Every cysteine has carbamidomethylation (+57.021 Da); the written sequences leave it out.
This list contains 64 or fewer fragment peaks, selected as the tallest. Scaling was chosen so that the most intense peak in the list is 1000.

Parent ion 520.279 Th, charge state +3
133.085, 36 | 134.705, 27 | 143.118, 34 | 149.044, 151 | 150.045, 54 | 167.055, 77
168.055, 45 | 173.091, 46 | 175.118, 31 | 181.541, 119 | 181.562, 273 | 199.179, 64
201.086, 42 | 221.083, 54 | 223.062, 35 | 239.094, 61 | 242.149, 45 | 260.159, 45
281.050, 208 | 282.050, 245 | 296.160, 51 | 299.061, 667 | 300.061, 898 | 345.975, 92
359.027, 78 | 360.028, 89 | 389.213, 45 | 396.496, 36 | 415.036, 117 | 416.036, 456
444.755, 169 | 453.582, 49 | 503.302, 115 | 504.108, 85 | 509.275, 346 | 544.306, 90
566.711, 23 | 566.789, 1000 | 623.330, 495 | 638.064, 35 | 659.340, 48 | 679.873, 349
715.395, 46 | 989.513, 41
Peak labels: 175.118 -> y1 +R, 444.755 -> y7^2+, 509.275 -> y8^2+ +E, 566.789 -> y9^2+ +D, 623.330 -> y10^2+ +L, 679.873 -> y11^2+ +L, 453.582 -> y11^3+, 715.395 -> y12^2+ +A, 201.086 -> b2 +EA, 296.160 -> b3-H2O, 173.091 -> a2
Candidate: EALLDEARPLFER
Match confidence: 0.99
Next best: nothing close
Mods: none
Formula: C69H111N19O22
Calculated mass: 1557.8151 Da
Matched intensity: 37%
Bond coverage: 7 of 12
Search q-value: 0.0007
Precursor neutral mass: 1557.815 Da

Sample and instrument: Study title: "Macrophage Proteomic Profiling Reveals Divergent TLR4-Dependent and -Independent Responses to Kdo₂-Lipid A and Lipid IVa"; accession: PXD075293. The sample was prepared from Mus musculus. Sample details: strain: immortalized bone-marrow-derived macrophages (iBMDM); material: cells; genotype: AOAH knockout; treatment: Pam3CSK4 priming then transfected Kdo2-lipid A (double stimulation); time: 6 h priming then 24 h transfection. Protease used: trypsin. Fragment spectra were generated by HCD and measured on LTQ Orbitrap Elite.